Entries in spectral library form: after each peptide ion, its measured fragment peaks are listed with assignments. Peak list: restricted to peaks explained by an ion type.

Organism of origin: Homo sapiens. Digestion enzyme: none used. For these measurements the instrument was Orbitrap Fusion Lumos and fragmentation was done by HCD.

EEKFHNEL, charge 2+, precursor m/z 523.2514
132.102 14 y1
216.098 9 NE-CO internal
231.097 15 a2
241.082 13 b2-H2O
243.134 25 y2-H2O
244.093 19 NE internal
285.135 9 FH internal
384.177 57 b6-H2O^2
393.182 10 b6^2
394.208 9 y6^2
448.698 65 b7-H2O^2
457.704 28 b7^2
512.246 14 y4
514.245 100 p-H2O^2
516.245 12 b4-H2O
528.221 8 FHNE internal
653.305 33 b5-H2O
659.315 14 y5
671.316 9 b5
767.346 16 b6-H2O
787.411 21 y6
896.389 13 b7-H2O
897.380 11 b7-NH3
ID confidence: 99%

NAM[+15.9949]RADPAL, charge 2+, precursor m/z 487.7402
132.102 20 y1
141.102 6 PA-CO internal
158.092 10 a2
169.097 12 PA internal
186.087 5 b2
203.139 5 y2
300.192 19 y3
338.147 27 b6^2
378.160 10 b7-NH3^2
386.674 16 b7^2
422.192 6 b8^2
490.208 6 M[+15.9949]RAD internal
560.261 5 b5
611.290 28 b6-CH4SO
657.277 11 b6-H2O
658.255 9 b6-NH3
675.288 100 b6
725.395 8 y7-CH4SO
772.341 8 b7
779.379 14 b8-CH4SO
789.393 10 y7
815.383 10 a8
826.351 4 b8-NH3
843.378 36 b8
ID confidence: 98%

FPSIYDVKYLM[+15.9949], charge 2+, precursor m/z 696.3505
120.081 45 F immonium
136.076 39 Y immonium
166.053 58 y1
217.134 49 a2
245.128 41 b2
279.137 35 y2
314.149 34 b3-H2O
332.160 45 b3
506.262 24 YDVK internal
570.296 46 y4
622.814 55 y10^2
784.392 47 y6
947.453 100 y7
1060.543 28 y8
1147.572 56 y9
ID confidence: 99%